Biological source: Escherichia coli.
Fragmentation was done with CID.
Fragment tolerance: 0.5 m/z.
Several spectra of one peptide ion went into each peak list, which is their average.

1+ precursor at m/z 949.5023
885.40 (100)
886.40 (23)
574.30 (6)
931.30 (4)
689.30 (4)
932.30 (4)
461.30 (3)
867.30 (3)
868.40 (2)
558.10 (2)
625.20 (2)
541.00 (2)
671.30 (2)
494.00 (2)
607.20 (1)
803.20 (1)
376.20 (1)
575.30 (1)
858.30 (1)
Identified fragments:
- y5, 574.30
- y5 isotope, 575.30
Shortlist:
#1 LM(ox)DLSINK: 90%
PTMs: oxidation on M2 | Elemental formula: C40H72N10O14S | Intensity explained: 5% | Order not shown by the fragments: L1-D3, L4-K8